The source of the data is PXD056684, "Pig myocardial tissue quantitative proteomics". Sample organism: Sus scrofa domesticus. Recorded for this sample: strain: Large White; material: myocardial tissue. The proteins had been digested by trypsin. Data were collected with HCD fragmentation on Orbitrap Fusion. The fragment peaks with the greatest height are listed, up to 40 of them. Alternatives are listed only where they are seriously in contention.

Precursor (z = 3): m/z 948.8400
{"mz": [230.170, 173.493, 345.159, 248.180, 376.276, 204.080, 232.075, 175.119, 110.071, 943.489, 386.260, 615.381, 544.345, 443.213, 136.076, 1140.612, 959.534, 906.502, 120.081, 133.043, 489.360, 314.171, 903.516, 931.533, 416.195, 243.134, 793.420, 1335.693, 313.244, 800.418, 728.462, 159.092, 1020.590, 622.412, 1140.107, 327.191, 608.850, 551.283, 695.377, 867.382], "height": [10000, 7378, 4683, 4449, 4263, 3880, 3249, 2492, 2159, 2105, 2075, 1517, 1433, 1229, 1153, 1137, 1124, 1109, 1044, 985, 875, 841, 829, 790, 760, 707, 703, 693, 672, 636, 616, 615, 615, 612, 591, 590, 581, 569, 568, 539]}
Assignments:
* 133.04 = a1
* 136.08 = Y immonium
* 159.09 = W immonium
* 175.12 = y1
* 204.08 = a2
* 230.17 = tag ion
* 232.08 = b2
* 345.16 = b3
* 416.20 = b4
* 551.28 = internal PPLQD
* 615.38 = internal AWK[+229.1629]
* 728.46 = internal LAWK[+229.1629]
* 793.42 = y6
* 906.50 = y7
* 931.53 = a6
* 943.49 = y17^2+
* 959.53 = b6
* 1335.69 = y12
Match: C[+57.0215]ALAWK[+229.1629]PPLQDGGSDIINYIVER (90%)
Calculated monoisotopic mass: 2843.4843 Da; Error: +4.9 ppm; Share of listed intensity explained: 52%; Precursor neutral mass: 2843.498 Da